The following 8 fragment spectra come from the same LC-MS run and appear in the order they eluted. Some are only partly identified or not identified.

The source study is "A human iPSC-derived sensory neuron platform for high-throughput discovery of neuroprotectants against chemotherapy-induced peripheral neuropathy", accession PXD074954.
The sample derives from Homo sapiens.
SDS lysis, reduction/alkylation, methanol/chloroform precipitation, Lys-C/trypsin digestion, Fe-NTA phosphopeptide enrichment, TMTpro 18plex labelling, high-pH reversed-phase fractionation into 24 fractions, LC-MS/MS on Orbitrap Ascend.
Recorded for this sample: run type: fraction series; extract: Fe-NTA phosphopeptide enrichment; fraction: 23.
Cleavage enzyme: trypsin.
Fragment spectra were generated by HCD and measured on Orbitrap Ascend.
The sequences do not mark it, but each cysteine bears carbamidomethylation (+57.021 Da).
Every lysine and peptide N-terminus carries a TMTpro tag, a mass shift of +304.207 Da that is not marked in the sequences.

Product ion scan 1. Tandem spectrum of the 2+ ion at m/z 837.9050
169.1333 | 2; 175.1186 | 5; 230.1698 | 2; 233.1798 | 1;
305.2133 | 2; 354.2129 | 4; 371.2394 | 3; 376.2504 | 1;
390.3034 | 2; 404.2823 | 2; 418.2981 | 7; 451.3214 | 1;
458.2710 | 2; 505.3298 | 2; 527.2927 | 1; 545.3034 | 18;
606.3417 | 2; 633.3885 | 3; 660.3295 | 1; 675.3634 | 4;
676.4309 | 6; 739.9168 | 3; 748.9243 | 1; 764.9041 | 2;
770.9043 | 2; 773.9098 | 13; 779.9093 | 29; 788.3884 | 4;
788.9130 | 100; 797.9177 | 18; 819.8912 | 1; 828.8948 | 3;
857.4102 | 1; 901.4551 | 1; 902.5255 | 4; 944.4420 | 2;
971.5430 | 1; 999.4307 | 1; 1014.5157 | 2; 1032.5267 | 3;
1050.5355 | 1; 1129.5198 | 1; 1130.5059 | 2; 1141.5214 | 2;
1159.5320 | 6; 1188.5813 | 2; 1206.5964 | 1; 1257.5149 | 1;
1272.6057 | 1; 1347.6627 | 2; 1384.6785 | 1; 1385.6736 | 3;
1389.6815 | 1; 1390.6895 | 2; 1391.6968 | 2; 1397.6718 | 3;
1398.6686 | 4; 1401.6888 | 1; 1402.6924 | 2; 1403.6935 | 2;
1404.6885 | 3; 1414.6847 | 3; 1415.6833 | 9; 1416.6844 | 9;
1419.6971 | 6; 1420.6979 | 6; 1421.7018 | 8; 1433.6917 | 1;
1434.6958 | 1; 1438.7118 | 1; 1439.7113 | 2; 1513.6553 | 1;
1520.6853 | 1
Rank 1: LSQSS[Phospho]QDSSPVR
Estimated confidence: moderate, 70%
Could also be: LSQS[Phospho]SQDSSPVR [very low, 30%]
Too few site-determining ions to place the modification firmly.
Fragment assignments (top candidate):
ion	m/z
y1	175.1186
cleaved tag	305.2133
y3-NH3	354.2129
y3	371.2394
a1	390.3034
b1	418.2981
y4	458.2710
b2	505.3298
y5-H2O	527.2927
y5	545.3034
b3	633.3885
y6	660.3295
y7	788.3884
prec-H3PO4^2	788.9130
prec-H2O^2	828.8948
y8-H3PO4	857.4102
y9-H3PO4	944.4420
b7-H3PO4	1032.5267
b7	1130.5059
y11-H3PO4	1159.5320
b9-H3PO4	1206.5964
y11	1257.5149

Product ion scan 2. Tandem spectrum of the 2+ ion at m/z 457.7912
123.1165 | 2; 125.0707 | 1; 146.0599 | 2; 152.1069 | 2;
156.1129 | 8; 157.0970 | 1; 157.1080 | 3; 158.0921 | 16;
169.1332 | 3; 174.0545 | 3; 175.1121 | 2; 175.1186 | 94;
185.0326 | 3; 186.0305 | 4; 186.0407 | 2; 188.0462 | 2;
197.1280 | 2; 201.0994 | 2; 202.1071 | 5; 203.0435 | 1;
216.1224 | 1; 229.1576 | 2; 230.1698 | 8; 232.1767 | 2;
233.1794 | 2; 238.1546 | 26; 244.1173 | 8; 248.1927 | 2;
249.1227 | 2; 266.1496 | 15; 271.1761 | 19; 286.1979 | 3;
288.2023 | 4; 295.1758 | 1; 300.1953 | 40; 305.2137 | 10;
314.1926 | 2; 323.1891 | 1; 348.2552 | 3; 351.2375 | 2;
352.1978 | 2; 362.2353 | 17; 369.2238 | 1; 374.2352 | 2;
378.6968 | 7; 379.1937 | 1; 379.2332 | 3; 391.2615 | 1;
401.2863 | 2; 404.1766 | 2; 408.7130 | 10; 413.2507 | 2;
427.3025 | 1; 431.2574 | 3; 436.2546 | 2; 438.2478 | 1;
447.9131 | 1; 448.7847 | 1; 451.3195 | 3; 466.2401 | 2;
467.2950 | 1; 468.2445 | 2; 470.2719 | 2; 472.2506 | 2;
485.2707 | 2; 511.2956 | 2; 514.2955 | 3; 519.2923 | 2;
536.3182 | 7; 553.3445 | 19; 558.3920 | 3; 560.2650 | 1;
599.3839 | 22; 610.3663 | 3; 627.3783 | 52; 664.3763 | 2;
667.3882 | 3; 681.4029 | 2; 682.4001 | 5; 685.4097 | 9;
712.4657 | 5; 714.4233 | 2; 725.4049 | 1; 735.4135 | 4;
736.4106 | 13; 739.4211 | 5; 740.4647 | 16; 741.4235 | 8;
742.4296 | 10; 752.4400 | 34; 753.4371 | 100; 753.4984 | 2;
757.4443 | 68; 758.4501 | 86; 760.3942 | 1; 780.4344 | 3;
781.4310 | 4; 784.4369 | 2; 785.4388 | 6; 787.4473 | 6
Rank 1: unassigned

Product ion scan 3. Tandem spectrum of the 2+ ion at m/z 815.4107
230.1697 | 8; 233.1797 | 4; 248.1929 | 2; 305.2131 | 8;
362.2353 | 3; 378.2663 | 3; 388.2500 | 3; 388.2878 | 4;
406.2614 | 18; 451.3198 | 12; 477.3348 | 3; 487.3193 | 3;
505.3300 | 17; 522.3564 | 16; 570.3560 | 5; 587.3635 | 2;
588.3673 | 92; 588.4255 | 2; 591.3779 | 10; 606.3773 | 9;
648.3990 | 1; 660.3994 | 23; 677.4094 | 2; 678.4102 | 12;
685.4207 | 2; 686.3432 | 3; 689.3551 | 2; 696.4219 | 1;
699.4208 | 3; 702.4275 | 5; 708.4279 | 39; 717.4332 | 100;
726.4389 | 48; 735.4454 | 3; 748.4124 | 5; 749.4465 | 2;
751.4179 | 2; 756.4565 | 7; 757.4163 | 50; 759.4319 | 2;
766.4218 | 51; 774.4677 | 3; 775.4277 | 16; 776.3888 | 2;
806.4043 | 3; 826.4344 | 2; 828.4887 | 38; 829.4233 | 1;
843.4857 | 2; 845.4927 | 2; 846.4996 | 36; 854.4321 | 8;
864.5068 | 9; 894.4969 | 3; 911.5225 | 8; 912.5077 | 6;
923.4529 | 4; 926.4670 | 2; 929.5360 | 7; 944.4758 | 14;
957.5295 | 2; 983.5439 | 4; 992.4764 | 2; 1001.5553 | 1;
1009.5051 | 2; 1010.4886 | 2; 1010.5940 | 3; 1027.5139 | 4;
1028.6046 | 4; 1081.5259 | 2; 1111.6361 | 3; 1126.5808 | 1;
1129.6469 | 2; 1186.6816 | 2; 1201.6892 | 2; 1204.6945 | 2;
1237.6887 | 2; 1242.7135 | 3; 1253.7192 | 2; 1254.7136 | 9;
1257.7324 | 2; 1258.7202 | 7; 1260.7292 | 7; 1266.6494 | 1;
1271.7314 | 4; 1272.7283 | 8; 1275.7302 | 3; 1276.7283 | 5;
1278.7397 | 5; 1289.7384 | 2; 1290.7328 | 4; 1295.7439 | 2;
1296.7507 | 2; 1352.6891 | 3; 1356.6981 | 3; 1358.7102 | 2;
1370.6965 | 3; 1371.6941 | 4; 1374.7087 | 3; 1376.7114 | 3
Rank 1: TVT[Phospho]PASS[Phospho]AK
Estimated confidence: very high, 99%
Could also be: none
Fragment assignments:
ion	m/z
cleaved tag	305.2131
a1	378.2663
b1	406.2614
y1	451.3198
a2	477.3348
b2-H2O	487.3193
b2	505.3300
y2	522.3564
b3-H3PO4	588.3673
y3-H3PO4	591.3779
y4-H3PO4	678.4102
b4-H3PO4	685.4207
b3	686.3432
y3	689.3551
y5-H3PO4	749.4465
b5-H3PO4	756.4565
prec-H3PO4^2	766.4218
y4	776.3888
prec-H2O^2	806.4043
a5	826.4344
b6-H3PO4	843.4857
y6-H3PO4	846.4996
b5	854.4321
b6-H2O	923.4529
y6-H2O	926.4670
y6	944.4758
b7-H3PO4	1010.4886
y7-H3PO4	1027.5139
b8-H3PO4	1081.5259
y8-H3PO4	1126.5808

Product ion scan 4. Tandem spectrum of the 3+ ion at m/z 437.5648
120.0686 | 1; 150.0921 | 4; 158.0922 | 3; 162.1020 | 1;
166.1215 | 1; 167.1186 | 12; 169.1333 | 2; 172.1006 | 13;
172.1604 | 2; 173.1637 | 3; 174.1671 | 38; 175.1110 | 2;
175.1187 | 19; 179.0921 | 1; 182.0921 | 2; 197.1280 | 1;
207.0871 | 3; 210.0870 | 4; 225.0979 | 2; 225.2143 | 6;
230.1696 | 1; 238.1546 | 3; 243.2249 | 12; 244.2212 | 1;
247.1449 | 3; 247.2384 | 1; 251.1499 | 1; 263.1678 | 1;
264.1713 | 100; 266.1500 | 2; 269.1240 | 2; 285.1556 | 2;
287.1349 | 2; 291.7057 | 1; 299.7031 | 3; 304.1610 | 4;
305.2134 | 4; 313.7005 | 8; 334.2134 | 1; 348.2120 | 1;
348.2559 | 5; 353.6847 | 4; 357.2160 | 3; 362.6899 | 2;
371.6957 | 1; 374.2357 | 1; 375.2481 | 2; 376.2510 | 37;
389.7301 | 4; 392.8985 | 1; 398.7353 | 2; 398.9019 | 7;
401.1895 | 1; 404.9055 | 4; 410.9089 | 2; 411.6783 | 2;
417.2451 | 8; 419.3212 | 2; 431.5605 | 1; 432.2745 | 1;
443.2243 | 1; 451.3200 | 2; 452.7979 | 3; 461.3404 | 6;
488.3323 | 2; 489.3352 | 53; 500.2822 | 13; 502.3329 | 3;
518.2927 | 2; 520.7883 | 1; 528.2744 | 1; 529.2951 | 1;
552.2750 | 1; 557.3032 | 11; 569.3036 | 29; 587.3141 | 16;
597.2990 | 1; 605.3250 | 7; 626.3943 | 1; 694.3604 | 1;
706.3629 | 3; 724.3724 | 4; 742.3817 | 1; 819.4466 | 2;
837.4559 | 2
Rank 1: ALHS[Phospho]TLER
Estimated confidence: moderate, 75%
Could also be: ALHST[Phospho]LER [very low, 25%]
Too few site-determining ions to place the modification firmly.
Fragment assignments (top candidate):
ion	m/z
y1-NH3	158.0922
y1	175.1187
y2-NH3	287.1349
y2	304.1610
cleaved tag	305.2134
b3^2	313.7005
b4-H3PO4^2	348.2120
a1	348.2559
y6-H3PO4^2	362.6899
b1	376.2510
b5-H3PO4^2	398.7353
prec-H3PO4^3	404.9055
y6^2	411.6783
y3	417.2451
prec-H2O^3	431.5605
a2	461.3404
b2	489.3352
y4-H2O	500.2822
y4	518.2927
y5-H3PO4	587.3141
b3	626.3943
y6-H3PO4	724.3724
y7-H3PO4	837.4559

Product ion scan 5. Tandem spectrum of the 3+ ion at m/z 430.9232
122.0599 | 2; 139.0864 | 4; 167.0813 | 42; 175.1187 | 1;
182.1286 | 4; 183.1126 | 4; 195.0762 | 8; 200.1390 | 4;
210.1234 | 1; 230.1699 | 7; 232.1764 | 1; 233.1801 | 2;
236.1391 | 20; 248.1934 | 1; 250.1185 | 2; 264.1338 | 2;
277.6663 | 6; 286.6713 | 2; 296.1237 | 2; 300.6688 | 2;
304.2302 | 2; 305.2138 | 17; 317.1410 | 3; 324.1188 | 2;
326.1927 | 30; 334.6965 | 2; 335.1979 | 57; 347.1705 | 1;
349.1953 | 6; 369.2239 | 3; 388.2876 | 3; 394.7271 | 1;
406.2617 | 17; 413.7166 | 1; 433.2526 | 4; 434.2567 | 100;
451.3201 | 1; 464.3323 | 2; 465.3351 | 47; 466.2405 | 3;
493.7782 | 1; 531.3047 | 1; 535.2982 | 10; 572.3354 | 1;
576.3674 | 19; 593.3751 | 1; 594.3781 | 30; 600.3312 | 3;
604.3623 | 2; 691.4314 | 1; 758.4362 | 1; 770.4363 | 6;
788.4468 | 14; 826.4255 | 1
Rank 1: no reliable match

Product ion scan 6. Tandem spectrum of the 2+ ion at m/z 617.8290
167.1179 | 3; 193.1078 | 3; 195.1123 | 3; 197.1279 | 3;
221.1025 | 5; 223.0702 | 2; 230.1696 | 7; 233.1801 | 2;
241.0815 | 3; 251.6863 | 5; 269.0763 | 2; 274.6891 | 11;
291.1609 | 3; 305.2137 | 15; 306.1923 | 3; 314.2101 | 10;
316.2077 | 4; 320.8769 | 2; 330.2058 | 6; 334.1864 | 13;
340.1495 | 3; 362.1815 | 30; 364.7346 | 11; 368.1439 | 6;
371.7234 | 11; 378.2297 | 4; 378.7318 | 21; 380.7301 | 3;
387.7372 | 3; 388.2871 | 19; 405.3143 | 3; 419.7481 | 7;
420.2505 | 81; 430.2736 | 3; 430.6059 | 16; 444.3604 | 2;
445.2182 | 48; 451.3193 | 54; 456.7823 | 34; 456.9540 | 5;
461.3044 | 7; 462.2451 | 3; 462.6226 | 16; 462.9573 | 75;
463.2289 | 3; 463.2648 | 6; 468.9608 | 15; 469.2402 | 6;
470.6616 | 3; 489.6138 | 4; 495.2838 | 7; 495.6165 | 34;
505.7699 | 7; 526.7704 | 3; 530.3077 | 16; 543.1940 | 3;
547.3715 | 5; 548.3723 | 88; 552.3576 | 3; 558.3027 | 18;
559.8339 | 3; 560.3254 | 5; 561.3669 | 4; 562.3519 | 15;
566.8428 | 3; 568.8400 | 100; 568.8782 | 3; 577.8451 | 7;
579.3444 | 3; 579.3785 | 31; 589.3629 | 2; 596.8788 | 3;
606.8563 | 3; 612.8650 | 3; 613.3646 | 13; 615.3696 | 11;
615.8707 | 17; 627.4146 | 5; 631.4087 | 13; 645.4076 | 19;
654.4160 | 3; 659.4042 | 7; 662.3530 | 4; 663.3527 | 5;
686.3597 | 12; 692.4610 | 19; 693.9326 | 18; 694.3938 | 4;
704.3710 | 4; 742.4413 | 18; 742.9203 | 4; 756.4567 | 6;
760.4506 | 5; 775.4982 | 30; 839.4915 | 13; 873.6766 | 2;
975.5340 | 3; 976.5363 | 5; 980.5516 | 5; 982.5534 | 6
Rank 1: unknown

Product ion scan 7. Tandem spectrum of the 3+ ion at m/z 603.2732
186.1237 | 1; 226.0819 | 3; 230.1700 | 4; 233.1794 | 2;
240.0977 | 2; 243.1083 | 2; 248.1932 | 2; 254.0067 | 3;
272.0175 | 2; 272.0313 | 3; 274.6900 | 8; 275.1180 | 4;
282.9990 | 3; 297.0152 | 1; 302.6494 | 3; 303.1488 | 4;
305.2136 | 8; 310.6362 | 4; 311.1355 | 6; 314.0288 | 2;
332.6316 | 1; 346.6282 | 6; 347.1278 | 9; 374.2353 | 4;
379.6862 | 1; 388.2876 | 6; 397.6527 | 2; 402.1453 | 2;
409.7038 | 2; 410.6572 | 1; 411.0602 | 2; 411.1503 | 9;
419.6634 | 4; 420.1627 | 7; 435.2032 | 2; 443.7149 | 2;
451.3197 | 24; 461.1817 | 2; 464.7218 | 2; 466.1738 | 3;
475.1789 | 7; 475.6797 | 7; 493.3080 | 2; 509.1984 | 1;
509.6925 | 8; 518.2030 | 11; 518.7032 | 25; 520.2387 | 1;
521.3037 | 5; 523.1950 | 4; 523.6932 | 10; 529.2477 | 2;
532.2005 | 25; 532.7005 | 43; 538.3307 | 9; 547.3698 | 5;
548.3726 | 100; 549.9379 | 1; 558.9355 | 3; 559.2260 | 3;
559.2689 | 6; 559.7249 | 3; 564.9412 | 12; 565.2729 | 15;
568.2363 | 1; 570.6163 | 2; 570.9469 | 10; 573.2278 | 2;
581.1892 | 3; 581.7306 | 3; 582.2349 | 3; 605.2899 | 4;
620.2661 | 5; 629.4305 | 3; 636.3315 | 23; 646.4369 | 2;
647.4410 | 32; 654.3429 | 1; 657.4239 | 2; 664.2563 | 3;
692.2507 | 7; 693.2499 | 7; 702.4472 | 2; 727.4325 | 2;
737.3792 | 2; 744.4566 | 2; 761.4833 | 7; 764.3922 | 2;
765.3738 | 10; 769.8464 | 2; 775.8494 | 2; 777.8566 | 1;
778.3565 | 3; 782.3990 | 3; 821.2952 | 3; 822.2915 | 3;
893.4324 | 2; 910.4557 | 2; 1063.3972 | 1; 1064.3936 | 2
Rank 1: unassigned

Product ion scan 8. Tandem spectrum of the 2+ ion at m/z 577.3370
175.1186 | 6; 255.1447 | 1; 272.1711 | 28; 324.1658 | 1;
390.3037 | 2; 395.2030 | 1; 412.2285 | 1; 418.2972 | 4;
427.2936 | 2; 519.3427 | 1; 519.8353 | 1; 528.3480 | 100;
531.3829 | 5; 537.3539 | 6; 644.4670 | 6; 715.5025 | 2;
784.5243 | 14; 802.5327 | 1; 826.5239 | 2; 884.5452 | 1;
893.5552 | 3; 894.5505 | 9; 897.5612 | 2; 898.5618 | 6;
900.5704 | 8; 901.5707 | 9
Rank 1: LLLAS[Phospho]PR
Estimated confidence: high, 95%
Could also be: none
Fragment assignments:
ion	m/z
y1	175.1186
y2-NH3	255.1447
y2	272.1711
a1	390.3037
y4-H3PO4	412.2285
b1	418.2972
prec-H3PO4^2	528.3480
b2	531.3829
b3	644.4670
b4	715.5025
b5-H3PO4	784.5243